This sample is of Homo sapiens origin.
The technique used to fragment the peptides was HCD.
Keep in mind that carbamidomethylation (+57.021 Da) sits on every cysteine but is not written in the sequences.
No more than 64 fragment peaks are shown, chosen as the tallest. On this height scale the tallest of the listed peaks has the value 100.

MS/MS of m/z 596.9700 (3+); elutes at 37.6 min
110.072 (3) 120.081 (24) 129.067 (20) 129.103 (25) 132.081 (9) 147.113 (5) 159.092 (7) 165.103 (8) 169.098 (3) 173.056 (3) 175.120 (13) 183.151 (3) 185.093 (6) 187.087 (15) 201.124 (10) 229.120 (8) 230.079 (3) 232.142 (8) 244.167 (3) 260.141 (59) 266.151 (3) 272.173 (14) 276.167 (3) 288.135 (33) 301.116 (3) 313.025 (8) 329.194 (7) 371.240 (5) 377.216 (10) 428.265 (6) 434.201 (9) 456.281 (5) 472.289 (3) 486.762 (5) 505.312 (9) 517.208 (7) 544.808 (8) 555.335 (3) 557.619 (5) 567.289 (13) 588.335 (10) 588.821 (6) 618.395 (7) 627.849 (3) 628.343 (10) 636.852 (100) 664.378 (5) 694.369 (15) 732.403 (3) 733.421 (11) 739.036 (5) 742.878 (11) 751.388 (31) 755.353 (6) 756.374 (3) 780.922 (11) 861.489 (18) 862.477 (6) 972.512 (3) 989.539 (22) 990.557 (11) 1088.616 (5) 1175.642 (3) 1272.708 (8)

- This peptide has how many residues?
  The peptide has 15 residues.

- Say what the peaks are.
  * 861.489 = y7
* 989.539 = y8
* 1088.616 = y9
* 544.808 = y9²⁺
* 1175.642 = y10
* 588.335 = y10²⁺
* 1272.708 = y11
* 636.852 = y11²⁺
* 694.369 = y12²⁺
* 751.388 = y13²⁺
* 288.135 = b2
* 517.208 = b4
* 972.512 = y8-NH3
* 486.762 = y8-NH3²⁺
* 627.849 = y11-H2O²⁺
* 628.343 = y11-NH3²⁺
* 742.878 = y13-NH3²⁺
* 260.141 = a2
* 185.093 = int. PS
* 201.124 = int. DI-CO
* 229.120 = int. DI
* 230.079 = int. ND
* 120.081 = immonium F
* 159.092 = immonium W

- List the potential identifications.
  TWNDPSVQQ[+0.9840]DIKFLP
Reliability: 0.95

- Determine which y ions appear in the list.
  y7, y8, y9, y10, y11, y12 and y13.

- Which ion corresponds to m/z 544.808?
  m/z 544.808 corresponds to y9²⁺, i.e. the last 9 residues (VQQDIKFLP), charge 2+.

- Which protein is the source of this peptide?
  Endoplasmic reticulum chaperone BiP (HSPA5, P11021), residues 102 to 116.